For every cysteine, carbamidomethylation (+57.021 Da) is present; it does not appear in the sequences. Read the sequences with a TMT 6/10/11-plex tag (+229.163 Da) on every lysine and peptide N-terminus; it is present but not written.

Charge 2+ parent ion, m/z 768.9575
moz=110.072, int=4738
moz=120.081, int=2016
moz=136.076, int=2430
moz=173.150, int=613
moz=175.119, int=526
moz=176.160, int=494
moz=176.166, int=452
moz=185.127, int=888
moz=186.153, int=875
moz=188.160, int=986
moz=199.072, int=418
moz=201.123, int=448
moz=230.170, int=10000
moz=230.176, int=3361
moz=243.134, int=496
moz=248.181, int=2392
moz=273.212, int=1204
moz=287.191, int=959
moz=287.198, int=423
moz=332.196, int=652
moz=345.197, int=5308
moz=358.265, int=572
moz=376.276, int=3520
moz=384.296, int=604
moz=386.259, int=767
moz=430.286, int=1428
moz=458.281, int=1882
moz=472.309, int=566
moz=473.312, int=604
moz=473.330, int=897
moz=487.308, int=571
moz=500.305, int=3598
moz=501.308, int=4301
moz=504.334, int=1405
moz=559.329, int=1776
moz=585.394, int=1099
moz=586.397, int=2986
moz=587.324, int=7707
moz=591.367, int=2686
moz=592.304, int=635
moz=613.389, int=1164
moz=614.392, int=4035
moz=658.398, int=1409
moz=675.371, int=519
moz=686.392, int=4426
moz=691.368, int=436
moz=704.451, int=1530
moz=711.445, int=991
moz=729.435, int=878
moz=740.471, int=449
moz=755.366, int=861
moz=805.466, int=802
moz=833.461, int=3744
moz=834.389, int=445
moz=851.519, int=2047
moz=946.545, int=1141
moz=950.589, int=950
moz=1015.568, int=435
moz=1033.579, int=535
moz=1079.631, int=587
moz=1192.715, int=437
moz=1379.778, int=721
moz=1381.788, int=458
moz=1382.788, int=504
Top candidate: DLEVFLSQK
Certainty: confident, 99%
Theoretical neutral mass: 1535.8965 Da | Mass error: +2.6 ppm | Bond coverage: 8 of 8 | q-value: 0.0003 | From protein: GRIP and coiled-coil domain-containing protein 2 (GCC2, Q8IWJ2) | Taxon: Homo sapiens | Order not fixed by the main ion series: none
Peak assignments:
- intact tag, 230.170
- b3, 587.324
- b1, 345.197
- b4, 686.392
- b5, 833.461
- y1, 376.276
- y3, 591.367
- y5, 851.519
- imm F, 120.081
- b2, 458.281
- a3, 559.329
- y4, 704.451
- a2, 430.286
- a4, 658.398
- y2, 504.334
- b6, 946.545
- y6, 950.589
- a5, 805.466
- y7, 1079.631
- y1-18, 358.265
- y2-17, 487.308
- b7, 1033.579
- int LE, 243.134
- int LS, 201.123
- y8, 1192.715
- b7-18, 1015.568

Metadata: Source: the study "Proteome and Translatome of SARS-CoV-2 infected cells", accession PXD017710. The material is from Homo sapiens. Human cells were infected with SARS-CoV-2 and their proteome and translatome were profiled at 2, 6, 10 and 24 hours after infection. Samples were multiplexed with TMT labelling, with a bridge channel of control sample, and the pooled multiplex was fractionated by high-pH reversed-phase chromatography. The sample: run type: fraction series; material: cells; fraction: 5. Peptides were generated by digestion with trypsin. The spectra come from Q Exactive HF, and fragmentation was by HCD.